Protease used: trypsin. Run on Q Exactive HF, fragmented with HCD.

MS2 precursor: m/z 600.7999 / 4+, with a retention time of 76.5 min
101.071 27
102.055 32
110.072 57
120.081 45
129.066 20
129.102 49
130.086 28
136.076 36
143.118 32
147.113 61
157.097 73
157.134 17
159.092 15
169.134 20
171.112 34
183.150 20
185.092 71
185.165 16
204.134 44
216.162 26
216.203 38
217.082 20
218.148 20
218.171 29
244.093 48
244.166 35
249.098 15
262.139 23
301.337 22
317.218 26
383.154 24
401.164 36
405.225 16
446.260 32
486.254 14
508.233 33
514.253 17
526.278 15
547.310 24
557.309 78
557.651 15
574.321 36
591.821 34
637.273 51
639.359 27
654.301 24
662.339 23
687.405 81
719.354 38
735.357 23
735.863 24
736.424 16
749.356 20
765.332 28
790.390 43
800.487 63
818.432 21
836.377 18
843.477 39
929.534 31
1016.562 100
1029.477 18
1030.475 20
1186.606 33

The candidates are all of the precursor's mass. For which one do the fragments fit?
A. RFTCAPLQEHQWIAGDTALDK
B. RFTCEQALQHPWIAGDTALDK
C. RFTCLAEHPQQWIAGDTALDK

Which one? B, RFTCEQALQHPWIAGDTALDK. The counts of b and y ions that match are 10 for A, 15 for B and 10 for C.

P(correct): 99%
Assigned peaks:
* 101.071 = immonium Q
* 102.055 = immonium E
* 110.072 = immonium H
* 120.081 = immonium F
* 129.102 = y1-H2O
* 130.086 = y1-NH3
* 147.113 = y1
* 159.092 = immonium W
* 244.093 = int AGD
* 262.139 = y2
* 405.225 = b3
* 446.260 = y4
* 508.233 = b4
* 547.310 = y5
* 637.273 = b5
* 662.339 = y6
* 719.354 = y7
* 749.356 = b12++
* 765.332 = b6
* 790.390 = y8
* 818.432 = y15++
* 836.377 = b7
* 1186.606 = y11